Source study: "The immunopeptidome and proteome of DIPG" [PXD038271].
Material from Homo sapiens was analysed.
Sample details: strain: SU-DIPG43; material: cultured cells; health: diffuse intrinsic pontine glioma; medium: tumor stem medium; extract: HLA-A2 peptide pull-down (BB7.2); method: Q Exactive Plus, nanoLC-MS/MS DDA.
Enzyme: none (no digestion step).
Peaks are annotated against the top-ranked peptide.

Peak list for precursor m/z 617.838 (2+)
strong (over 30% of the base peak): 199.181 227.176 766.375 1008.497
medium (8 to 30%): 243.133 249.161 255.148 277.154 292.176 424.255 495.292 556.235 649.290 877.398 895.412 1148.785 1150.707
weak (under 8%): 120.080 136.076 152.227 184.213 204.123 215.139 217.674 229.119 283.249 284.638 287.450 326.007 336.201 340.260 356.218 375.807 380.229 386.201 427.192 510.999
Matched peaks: 255.148 (y2 +HV), 427.192 (y4 +GD), 556.235 (y5 +E), 766.375 (y7 +PL), 895.412 (y8 +E), 1008.497 (y9 +L), 227.176 (b2 +LL), 340.260 (b3 +L), 877.398 (y8-H2O), 199.181 (a2), 215.139 (internal LE-CO), 243.133 (internal LE), 356.218 (internal LLE), 649.290 (internal PLEGDH)
First choice: LLLEPLEGDHV (firm, 99%)
Molecular formula: C56H91N13O18 | Share of listed intensity explained: 67% | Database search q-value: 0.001